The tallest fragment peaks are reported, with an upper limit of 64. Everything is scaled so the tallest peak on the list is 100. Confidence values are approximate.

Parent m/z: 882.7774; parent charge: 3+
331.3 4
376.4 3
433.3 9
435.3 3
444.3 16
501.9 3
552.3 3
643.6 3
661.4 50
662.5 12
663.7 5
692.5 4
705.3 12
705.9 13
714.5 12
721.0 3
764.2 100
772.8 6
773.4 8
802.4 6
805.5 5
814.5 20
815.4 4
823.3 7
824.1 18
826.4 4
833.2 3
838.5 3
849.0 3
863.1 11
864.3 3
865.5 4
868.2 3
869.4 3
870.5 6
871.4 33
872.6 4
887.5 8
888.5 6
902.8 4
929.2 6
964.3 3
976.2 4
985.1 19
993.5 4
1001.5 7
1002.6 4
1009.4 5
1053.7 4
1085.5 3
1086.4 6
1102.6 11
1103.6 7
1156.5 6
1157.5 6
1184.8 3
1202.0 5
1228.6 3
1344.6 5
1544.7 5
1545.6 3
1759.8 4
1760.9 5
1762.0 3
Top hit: [+229.1629]-LEW[+31.9898]DGFFSTTVTNPEPMGK[+229.1629] (confidence 0.80)
Neutral mass: 2645.310 Da
Matched peaks: {"y1+": 376.4, "y2+": 433.3, "y4+": 661.4, "y4++": 331.3, "y6+": 887.5, "y7+": 1001.5, "y8+": 1102.6, "b4+": 805.5, "b6+": 1009.4, "b7+": 1156.5, "b9+": 1344.6, "b11+": 1544.7, "b11++": 772.8, "b12++": 823.3, "b13+": 1759.8, "b15++": 993.5, "y6-H2O+": 869.4, "y6-NH3+": 870.5, "y8-NH3+": 1085.5, "b10-H2O++": 714.5, "b11-H2O++": 764.2, "b12-H2O++": 814.5, "b13-H2O++": 871.4, "a2+ or y6++": 444.3, "y4+ isotope": 662.5, "y6+ isotope": 888.5, "y7+ isotope": 1002.6, "y8+ isotope": 1103.6, "b11+ isotope": 1545.6, "b13+ isotope": 1760.9}

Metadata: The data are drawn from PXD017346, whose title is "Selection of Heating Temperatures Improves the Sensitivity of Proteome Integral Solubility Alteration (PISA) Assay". Derived from Homo sapiens. Recorded for this sample: material: cell line lysate. The sample was digested using trypsin. The instrument in this experiment was Orbitrap Fusion; ions were fragmented by CID. Fragment tolerance: 0.5 m/z.